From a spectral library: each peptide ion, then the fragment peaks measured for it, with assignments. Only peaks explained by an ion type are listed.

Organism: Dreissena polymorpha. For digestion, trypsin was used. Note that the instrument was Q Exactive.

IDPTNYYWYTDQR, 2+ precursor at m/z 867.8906
<p m="136.08" h="34"/>[imm(Y)] <p m="159.09" h="11"/>[imm(W)] <p m="171.11" h="21"/>[PT-CO internal] <p m="175.12" h="24"/>[y1] <p m="181.10" h="11"/>[PT-H2O internal] <p m="185.09" h="13"/>[DP-CO internal] <p m="199.11" h="24"/>[PT internal] <p m="201.12" h="10"/>[a2] <p m="213.09" h="4"/>[DP internal] <p m="216.10" h="5"/>[TN internal]
<p m="229.12" h="5"/>[b2] <p m="250.12" h="9"/>[NY-CO internal] <p m="278.11" h="10"/>[NY internal] <p m="286.15" h="8"/>[y2-NH3] <p m="295.14" h="16"/>[PTN-H2O internal] <p m="303.18" h="100"/>[y2] <p m="313.15" h="28"/>[PTN internal] <p m="379.16" h="3"/>[TNY internal] <p m="418.20" h="4"/>[y3] <p m="441.18" h="3"/>[NYY internal]
<p m="476.21" h="14"/>[PTNY internal] <p m="519.25" h="15"/>[y4] <p m="639.28" h="8"/>[PTNYY internal] <p m="682.32" h="44"/>[y5] <p m="704.33" h="4"/>[b6] <p m="1031.46" h="89"/>[y7] <p m="1194.52" h="38"/>[y8] <p m="1308.57" h="43"/>[y9] <p m="1409.61" h="18"/>[y10] <p m="1410.61" h="18"/>[y10 M+1]
<p m="1506.67" h="16"/>[y11]
Confidence: high

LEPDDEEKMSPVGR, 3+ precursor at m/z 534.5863
<p m="129.10" h="85"/>[VG-CO internal] <p m="157.10" h="23"/>[VG internal] <p m="158.09" h="5"/>[y1-NH3] <p m="167.08" h="3"/>[SP-H2O internal] <p m="169.13" h="3"/>[PV-CO internal] <p m="175.12" h="50"/>[y1] <p m="185.09" h="31"/>[SP internal] <p m="197.13" h="14"/>[PV internal] <p m="199.11" h="4"/>[EP-CO internal] <p m="209.09" h="5"/>[EP-H2O internal]
<p m="213.09" h="19"/>[PD internal] <p m="214.63" h="4"/>[y4 2+] <p m="215.12" h="5"/>[y2-NH3] <p m="215.14" h="100"/>[a2] <p m="227.10" h="3"/>[EP internal] <p m="231.06" h="3"/>[DD internal] <p m="232.14" h="13"/>[y2] <p m="243.13" h="36"/>[b2] <p m="245.08" h="4"/>[DE internal] <p m="258.15" h="3"/>[y5 2+]
<p m="328.11" h="36"/>[PDD internal] <p m="331.21" h="5"/>[y3] <p m="360.10" h="4"/>[DDE internal] <p m="387.72" h="5"/>[y7 2+] <p m="428.26" h="42"/>[y4] <p m="452.24" h="3"/>[y8 2+] <p m="453.88" h="4"/>[y12 3+] <p m="457.15" h="19"/>[EPDD internal] <p m="507.75" h="4"/>[y9-H2O 2+] <p m="515.29" h="60"/>[y5]
<p m="574.27" h="14"/>[y10 2+] <p m="631.79" h="19"/>[y11 2+] <p m="646.33" h="65"/>[y6] <p m="671.31" h="4"/>[y12-H2O 2+] <p m="680.31" h="49"/>[y12 2+] <p m="714.29" h="4"/>[PDDEEK internal] <p m="774.43" h="38"/>[y7] <p m="903.47" h="19"/>[y8] <p m="1032.51" h="13"/>[y9] <p m="1147.53" h="8"/>[y10]
<p m="1262.56" h="10"/>[y11]
Confidence: high

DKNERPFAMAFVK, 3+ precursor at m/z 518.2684
<p m="120.08" h="81"/>[imm(F)] <p m="129.10" h="100"/>[y1-H2O] <p m="130.09" h="36"/>[y1-NH3] <p m="147.11" h="46"/>[y1] <p m="197.13" h="5"/>[y3 2+] <p m="226.12" h="14"/>[b2-H2O] <p m="228.17" h="2"/>[y2-H2O] <p m="244.13" h="6"/>[b2] <p m="246.18" h="11"/>[y2] <p m="358.18" h="2"/>[b3]
<p m="393.25" h="3"/>[y3] <p m="479.74" h="5"/>[b8 2+] <p m="545.26" h="6"/>[b9 2+] <p m="580.78" h="8"/>[b10 2+] <p m="655.34" h="14"/>[y11 2+] <p m="910.49" h="2"/>[y8] <p m="958.47" h="3"/>[b8] <p m="1160.54" h="9"/>[b10] <p m="1279.63" h="2"/>[a11] <p m="1307.62" h="2"/>[b11]
Confidence: high

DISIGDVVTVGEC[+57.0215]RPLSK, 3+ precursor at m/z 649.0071
<p m="171.15" h="2"/>[VV-CO internal] <p m="187.11" h="2"/>[DV-CO internal] <p m="199.14" h="2"/>[VV internal] <p m="201.12" h="100"/>[a2] <p m="215.10" h="2"/>[DV internal] <p m="229.12" h="16"/>[b2] <p m="234.14" h="2"/>[y2] <p m="258.14" h="2"/>[SIG internal] <p m="272.12" h="12"/>[GDV internal] <p m="286.14" h="4"/>[IGD internal]
<p m="298.14" h="13"/>[b3-H2O] <p m="316.15" h="7"/>[b3] <p m="357.21" h="2"/>[VTVG internal] <p m="371.19" h="3"/>[GDVV internal] <p m="373.17" h="8"/>[SIGD internal] <p m="385.21" h="2"/>[IGDV internal] <p m="444.29" h="2"/>[y4] <p m="503.20" h="2"/>[GEC[+57.0215]R internal] <p m="523.28" h="2"/>[y9 2+] <p m="573.80" h="5"/>[y10 2+]
<p m="600.39" h="2"/>[y5] <p m="623.33" h="4"/>[y11 2+] <p m="672.87" h="3"/>[y12 2+] <p m="758.89" h="7"/>[y14 2+] <p m="760.41" h="8"/>[y6] <p m="815.43" h="2"/>[y15 2+] <p m="815.94" h="2"/>[y15 2+ M+1] <p m="858.95" h="4"/>[y16 2+] <p m="889.45" h="4"/>[y7] <p m="928.46" h="1"/>[y8-H2O]
<p m="929.46" h="2"/>[y8-NH3] <p m="946.48" h="34"/>[y8] <p m="1045.54" h="15"/>[y9] <p m="1128.58" h="2"/>[y10-H2O] <p m="1129.58" h="2"/>[y10-H2O M+1] <p m="1146.59" h="32"/>[y10] <p m="1245.66" h="15"/>[y11] <p m="1344.74" h="2"/>[y12] <p m="1345.74" h="3"/>[y12 M+1] <p m="1516.77" h="4"/>[y14]
Confidence: high